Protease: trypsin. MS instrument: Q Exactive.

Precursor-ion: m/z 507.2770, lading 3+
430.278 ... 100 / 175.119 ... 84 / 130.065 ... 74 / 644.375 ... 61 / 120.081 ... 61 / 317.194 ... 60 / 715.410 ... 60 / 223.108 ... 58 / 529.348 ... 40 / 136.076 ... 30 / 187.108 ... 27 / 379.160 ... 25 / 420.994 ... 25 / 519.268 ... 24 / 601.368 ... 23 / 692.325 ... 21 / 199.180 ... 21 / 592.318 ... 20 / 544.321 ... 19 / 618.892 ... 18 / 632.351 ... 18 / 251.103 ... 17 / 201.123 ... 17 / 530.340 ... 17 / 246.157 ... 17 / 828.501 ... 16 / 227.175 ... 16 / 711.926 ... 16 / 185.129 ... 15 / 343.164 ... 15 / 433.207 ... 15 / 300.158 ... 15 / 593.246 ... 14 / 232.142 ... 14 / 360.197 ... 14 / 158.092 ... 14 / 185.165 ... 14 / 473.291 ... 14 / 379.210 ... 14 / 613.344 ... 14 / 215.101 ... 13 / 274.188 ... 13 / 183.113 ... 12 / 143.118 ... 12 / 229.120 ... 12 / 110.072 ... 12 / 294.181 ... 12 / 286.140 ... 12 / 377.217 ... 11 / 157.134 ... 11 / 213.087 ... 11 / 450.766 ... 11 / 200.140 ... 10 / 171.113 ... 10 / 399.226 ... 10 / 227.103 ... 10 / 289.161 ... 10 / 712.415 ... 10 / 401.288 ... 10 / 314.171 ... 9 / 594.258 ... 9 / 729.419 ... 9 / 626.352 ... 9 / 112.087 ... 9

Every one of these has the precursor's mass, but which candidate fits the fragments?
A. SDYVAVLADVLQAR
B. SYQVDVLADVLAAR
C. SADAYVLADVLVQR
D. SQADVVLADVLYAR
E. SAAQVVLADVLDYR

Candidate B. Number of matched b and y ions: 2 for A, 11 for B, 2 for C, 2 for D and 1 for E.

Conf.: almost certain
Fragment annotation: imm R-NH3 (112.087) | imm Y (136.076) | int. LA-CO (157.134) | y1-NH3+ (158.092) | y1+ (175.119) | int. LA (185.129) | int. VD-CO (187.108) | int. VD (215.101) | a2+ (223.108) | y2+ (246.157) | b2+ (251.103) | int. ADV (286.140) | int. LAD (300.158) | int. VDV (314.171) | y3+ (317.194) | int. QVD (343.164) | b3+ (379.160) | int. DVLA (399.226) | y4+ (430.278) | y5+ (529.348) | y6+ (644.375) | b6+ (692.325) | y7+ (715.410) | y8+ (828.501)